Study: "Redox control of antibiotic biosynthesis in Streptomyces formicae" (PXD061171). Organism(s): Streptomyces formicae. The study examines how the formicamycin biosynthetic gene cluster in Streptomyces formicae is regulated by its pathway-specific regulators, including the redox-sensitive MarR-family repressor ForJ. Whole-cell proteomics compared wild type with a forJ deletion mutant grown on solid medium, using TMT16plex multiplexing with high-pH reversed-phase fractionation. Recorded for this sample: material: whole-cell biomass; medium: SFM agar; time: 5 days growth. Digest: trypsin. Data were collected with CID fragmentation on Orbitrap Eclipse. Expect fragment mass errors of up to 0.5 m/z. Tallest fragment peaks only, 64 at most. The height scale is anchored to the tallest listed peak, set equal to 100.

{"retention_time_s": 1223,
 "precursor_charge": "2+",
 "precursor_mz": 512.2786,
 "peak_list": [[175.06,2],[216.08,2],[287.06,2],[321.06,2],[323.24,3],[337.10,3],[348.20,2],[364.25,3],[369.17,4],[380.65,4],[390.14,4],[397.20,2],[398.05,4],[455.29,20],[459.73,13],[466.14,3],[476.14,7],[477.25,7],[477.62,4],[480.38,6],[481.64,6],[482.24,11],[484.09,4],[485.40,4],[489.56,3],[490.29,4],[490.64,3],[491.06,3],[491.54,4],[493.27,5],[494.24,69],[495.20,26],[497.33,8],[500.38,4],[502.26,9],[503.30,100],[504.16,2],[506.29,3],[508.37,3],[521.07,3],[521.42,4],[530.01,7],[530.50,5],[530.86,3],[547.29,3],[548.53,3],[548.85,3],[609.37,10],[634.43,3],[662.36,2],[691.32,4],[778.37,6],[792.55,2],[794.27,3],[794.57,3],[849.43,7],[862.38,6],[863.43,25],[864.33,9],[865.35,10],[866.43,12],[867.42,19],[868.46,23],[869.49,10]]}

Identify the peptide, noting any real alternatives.
(+304.21)-GGGASGSAR
Certainty: near certain, 99%

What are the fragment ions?
175.06 y1+; 390.14 y4+; 477.25 y5+; 662.36 y8+; 476.14 b3+; 547.29 b4+; 634.43 b5+; 691.32 b6+; 778.37 b7+; 849.43 b8+; 503.30 parent-H2O++

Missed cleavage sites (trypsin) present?
None present.

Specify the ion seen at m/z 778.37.
The signal at m/z 778.37 is annotated b7+: the first 7 residues (GGGASGS), charge 1+.

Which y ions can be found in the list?
y1, y4, y5 and y8.